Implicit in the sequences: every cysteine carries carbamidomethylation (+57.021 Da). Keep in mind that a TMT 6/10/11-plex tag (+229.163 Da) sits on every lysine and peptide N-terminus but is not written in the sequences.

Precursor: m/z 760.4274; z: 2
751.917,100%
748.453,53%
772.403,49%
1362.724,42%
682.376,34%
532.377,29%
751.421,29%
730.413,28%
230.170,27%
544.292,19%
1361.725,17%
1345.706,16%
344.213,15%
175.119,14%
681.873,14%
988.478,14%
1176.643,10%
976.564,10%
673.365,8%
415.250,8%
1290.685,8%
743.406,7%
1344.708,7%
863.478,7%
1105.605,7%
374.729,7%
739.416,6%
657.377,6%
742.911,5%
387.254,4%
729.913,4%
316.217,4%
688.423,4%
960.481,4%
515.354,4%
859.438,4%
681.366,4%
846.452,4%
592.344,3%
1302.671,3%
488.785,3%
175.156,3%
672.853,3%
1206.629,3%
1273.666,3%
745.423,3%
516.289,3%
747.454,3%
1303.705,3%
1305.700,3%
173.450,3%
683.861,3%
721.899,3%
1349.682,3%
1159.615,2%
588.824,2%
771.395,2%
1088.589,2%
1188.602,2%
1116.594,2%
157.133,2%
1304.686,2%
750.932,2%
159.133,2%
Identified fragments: 175.119 is y1 +R; 532.377 is y2 +K; 748.453 is y4 +SE; 374.729 is y4 2+; 863.478 is y5 +D; 976.564 is y6 +L; 488.785 is y6 2+; 1105.605 is y7 +E; 1176.643 is y8 +A; 588.824 is y8 2+; 344.213 is b1 +N; 415.250 is b2 +A; 544.292 is b3 +E; 657.377 is b4 +L; 772.403 is b5 +D; 859.438 is b6 +S; 988.478 is b7 +E; 673.365 is b8 2+ +K; 515.354 is y2-NH3; 846.452 is y5-NH3; 1159.615 is y8-NH3; 316.217 is a1; 387.254 is a2; 960.481 is a7; 751.421 is prec-H2O 2+; 751.917 is prec-NH3 2+; 230.170 is intact tag
Candidates, best first:
  NAELDSEKR | very strong
Formula: C58[13C]8H112N16[15N]2O22 | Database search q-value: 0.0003 | Neutral mass: 1518.840 Da

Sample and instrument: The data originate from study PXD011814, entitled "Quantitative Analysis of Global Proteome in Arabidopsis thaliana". The sample analysed here came from Arabidopsis thaliana. Sample conditions: material: seedling. Cleaved with trypsin. The mass spectrometer used was Q Exactive, with HCD as the fragmentation method.